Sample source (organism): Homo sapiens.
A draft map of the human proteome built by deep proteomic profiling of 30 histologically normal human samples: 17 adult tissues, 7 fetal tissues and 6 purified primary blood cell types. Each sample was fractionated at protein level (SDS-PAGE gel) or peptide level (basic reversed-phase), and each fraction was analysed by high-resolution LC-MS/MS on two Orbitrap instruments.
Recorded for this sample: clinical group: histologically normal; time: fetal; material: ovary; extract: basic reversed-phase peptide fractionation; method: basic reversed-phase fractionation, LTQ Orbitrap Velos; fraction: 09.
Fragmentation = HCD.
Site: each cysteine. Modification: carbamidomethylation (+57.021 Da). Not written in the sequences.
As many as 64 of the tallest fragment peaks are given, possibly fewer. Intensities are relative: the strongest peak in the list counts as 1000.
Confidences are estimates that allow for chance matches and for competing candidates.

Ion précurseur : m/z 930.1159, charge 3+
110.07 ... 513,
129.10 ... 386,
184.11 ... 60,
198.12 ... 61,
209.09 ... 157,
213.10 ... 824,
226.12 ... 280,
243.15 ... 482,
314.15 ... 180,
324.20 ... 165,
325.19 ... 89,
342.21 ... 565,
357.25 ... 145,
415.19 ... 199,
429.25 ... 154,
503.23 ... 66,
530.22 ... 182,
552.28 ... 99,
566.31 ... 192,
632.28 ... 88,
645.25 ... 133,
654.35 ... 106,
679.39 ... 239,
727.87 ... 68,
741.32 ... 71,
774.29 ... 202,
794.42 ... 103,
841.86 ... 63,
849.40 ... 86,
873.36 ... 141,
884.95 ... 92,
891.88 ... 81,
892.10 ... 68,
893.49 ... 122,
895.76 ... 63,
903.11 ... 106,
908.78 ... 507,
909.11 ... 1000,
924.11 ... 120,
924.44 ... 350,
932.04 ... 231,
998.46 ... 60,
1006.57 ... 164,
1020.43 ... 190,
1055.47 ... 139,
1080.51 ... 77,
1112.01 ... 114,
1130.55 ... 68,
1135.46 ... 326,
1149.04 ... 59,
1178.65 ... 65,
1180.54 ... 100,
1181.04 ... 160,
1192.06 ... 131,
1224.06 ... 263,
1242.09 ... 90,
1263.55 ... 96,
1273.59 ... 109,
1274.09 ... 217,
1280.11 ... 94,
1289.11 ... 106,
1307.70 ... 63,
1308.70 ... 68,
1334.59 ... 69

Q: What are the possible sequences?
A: NKVSHIDVITAEM[Oxidation]AKDFVEDDTTHG, probability 99%

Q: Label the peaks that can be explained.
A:
- 110.07: imm(H)
- 213.10: y2
- 226.12: b2-NH3
- 243.15: b2
- 314.15: y3
- 324.20: b3-H2O
- 325.19: b3-NH3
- 342.21: b3
- 415.19: y4
- 429.25: b4
- 530.22: y5
- 566.31: b5
- 632.28: y11++
- 645.25: y6
- 654.35: b12++
- 679.39: b6
- 727.87: b13++
- 741.32: y13++
- 774.29: y7
- 794.42: b7
- 849.40: y23+++
- 873.36: y8
- 884.95: b16++
- 891.88: y16++
- 892.10: y24+++
- 893.49: b8
- 908.78: precursor-CH4SO+++
- 909.11: precursor-CH4SO+++ isotope
- 924.11: precursor-H2O+++
- 924.44: precursor-NH3+++
- 1006.57: b9
- 1020.43: y9
- 1055.47: y19++
- 1112.01: y20++
- 1135.46: y10
- 1178.65: b11
- 1180.54: y21++
- 1181.04: y21++ isotope
- 1192.06: y22-CH4SO++
- 1224.06: y22++
- 1263.55: y11
- 1273.59: y23++
- 1274.09: y23++ isotope
- 1280.11: b23-NH3++
- 1307.70: b12
- 1308.70: b12 isotope
- 1334.59: y12